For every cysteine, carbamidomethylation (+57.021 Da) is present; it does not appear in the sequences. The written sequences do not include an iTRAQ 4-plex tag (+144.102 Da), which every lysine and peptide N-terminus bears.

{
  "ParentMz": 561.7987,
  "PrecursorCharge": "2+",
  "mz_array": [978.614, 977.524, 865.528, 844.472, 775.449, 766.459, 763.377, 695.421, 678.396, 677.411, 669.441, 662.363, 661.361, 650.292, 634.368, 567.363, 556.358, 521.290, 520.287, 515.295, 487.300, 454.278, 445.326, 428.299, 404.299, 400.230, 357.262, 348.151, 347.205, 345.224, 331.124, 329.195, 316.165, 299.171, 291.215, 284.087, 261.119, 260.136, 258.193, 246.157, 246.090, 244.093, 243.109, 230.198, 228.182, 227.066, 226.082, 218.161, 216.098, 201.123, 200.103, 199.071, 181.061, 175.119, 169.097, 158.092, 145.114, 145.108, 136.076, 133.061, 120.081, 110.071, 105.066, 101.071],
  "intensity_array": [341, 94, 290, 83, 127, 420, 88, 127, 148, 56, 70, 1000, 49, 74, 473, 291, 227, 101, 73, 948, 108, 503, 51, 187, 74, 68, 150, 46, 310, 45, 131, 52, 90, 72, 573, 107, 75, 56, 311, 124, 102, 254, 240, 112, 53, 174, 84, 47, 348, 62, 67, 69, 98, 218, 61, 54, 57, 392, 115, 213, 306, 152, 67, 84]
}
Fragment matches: 133.061 y1 | 261.119 y2 | 348.151 y3 | 246.157 b1 | 347.205 b2 | 515.295 b4 | 662.363 b5 | 775.449 b6 | 243.109 y2-H2O | 244.093 y2-NH3 | 331.124 y3-NH3 | 329.195 b2-H2O | 844.472 b7-H2O | 218.161 a1 | 487.300 a4 | 634.368 a5 | 316.165 int. PAF | 101.071 imm. Q | 120.081 imm. F | 145.108 tag ion
Peptide: TTPAFLSQN (99%)
PTMs: only the fixed ones | Share of listed intensity explained: 44% | Bond coverage: 7 of 8 | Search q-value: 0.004 | Source protein: Izumo sperm-egg fusion protein 4 (Izumo4, D3Z690) | Species: Mus musculus

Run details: The sample is from Mus musculus. The sample: material: sperm; itraq mix: Cmtm4 knockout and wild type. Peptides were produced with trypsin as the protease. Data acquired on Q Exactive.